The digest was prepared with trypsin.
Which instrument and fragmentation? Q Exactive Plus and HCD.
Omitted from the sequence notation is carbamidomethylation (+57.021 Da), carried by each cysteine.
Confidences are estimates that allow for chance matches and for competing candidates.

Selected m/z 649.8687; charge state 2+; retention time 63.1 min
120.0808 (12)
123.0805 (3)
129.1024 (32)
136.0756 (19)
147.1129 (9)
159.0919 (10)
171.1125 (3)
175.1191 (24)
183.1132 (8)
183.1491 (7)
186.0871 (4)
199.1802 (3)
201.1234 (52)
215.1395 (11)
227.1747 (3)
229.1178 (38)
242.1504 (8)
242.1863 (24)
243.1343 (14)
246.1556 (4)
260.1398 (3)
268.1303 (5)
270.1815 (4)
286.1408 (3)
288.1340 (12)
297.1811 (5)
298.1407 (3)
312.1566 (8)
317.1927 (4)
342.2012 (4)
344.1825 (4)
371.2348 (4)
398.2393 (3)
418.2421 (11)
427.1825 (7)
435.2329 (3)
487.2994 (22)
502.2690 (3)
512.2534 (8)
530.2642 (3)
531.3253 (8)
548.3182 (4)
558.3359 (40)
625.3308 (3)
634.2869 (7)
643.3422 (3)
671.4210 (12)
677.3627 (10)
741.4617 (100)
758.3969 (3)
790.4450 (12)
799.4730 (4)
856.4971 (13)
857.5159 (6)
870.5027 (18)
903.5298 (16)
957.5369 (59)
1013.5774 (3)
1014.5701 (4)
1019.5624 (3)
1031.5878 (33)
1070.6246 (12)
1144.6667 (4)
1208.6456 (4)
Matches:
1. DILTGVTVVEPR | 0.40
Assignments: 175.12 is y1; 201.12 is a2; 229.12 is b2; 342.20 is b3; 799.47 is y7; 856.50 is y8; 957.54 is y9; 1070.62 is y10